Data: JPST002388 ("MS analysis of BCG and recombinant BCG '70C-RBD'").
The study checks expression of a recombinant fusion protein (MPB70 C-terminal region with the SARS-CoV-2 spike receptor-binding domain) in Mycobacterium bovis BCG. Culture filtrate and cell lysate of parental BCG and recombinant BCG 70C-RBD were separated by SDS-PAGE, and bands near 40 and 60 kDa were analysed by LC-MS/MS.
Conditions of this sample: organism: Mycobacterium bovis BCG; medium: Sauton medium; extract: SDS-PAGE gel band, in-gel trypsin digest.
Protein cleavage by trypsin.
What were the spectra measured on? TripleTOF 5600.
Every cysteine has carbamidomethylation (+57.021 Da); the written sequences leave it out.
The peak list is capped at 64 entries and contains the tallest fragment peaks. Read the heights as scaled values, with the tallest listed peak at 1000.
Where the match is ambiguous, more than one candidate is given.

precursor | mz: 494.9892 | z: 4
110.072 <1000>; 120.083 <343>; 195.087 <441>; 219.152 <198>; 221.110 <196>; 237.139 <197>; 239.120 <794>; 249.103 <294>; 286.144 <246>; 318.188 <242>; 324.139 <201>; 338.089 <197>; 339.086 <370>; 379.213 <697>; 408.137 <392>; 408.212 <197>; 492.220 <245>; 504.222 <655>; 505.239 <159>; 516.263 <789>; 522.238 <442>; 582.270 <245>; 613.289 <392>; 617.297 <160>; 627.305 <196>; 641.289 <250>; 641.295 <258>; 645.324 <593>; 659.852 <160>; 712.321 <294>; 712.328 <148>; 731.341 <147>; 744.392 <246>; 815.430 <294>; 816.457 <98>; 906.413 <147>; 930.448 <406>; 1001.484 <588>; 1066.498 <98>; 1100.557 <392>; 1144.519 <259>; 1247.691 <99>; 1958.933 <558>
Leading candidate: HTPEGHAFVADAVEHGFR
Confidence in the match: highly likely
Formula: C88H125N27O26 | Calculated mass: 1975.9289 Da | Neutral mass: 1975.928 Da
Matched peaks: 110.072 [imm H], 120.083 [imm F], 195.087 [int GH], 239.120 [b2], 286.144 [int VAD], 379.213 [y3], 408.212 [y7 2+], 492.220 [int PEGHA], 504.222 [b5-H2O], 516.263 [y4], 522.238 [b5], 617.297 [b12 2+], 627.305 [y5-H2O], 641.289 [b6-H2O], 645.324 [y5], 712.321 [b7-H2O], 731.341 [b14 2+], 744.392 [y6], 815.430 [y7], 930.448 [y8], 1001.484 [y9], 1100.557 [y10], 1144.519 [b11-H2O]